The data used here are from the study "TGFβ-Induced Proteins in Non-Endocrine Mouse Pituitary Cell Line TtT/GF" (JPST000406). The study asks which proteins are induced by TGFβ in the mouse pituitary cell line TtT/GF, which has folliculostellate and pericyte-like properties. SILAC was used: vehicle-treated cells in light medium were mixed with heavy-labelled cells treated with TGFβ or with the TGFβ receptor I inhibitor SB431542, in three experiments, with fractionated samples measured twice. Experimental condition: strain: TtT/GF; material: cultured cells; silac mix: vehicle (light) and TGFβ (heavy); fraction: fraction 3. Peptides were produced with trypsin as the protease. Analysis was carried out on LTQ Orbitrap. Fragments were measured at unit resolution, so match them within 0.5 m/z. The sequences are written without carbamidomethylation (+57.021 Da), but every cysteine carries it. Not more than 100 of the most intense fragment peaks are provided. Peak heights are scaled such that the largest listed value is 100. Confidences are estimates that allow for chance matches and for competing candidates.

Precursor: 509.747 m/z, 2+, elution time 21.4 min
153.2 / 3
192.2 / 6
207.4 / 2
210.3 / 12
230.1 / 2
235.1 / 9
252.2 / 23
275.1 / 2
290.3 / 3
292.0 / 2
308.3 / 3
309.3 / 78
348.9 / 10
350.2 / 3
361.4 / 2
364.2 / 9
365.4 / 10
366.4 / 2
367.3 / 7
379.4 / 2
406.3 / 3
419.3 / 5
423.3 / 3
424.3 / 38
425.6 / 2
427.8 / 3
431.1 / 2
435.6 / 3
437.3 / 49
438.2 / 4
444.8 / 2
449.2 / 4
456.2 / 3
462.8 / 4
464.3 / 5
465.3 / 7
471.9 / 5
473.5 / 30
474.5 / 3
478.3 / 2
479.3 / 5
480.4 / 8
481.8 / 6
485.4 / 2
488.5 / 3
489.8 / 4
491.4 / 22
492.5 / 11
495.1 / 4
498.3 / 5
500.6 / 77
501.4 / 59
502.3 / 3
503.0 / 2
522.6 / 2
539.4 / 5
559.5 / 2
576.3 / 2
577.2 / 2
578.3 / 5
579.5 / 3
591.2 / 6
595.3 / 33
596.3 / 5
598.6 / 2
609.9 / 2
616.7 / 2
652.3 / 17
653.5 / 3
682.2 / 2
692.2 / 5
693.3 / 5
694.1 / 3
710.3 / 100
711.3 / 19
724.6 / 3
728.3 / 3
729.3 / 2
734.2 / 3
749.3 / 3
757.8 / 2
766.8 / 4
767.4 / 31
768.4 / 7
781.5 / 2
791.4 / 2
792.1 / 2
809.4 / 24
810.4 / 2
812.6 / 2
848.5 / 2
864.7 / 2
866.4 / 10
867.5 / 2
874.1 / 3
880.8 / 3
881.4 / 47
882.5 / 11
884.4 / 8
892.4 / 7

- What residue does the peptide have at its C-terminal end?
  Lysine [K].

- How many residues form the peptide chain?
  Peptide length = 9 residues.

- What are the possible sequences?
  1) HNDLDDVGK[+6.0201] (prob. 99%)

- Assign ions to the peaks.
  153.2 y1; 192.2 y2-H2O; 210.3 y2; 235.1 b2-NH3; 252.2 b2; 309.3 y3; 350.2 b3-NH3; 367.3 b3; 406.3 y4-H2O; 424.3 y4; 480.4 b4; 500.6 parent-H2O++; 539.4 y5; 578.3 b5-NH3; 595.3 b5; 596.3 b5 iso1; 652.3 y6; 653.5 y6 iso1; 710.3 b6; 711.3 b6 iso1; 767.4 y7; 768.4 y7 iso1; 809.4 b7; 810.4 b7 iso1; 848.5 b8-H2O; 866.4 b8; 867.5 b8 iso1; 881.4 y8; 882.5 y8 iso1

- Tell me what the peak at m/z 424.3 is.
  m/z: 424.3 | Ion: y4 | Description: the last 4 residues (DVGK), charge 1+

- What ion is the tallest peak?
  The peak at m/z 710.3 comes from b6, that is, the first 6 residues (HNDLDD), charge 1+.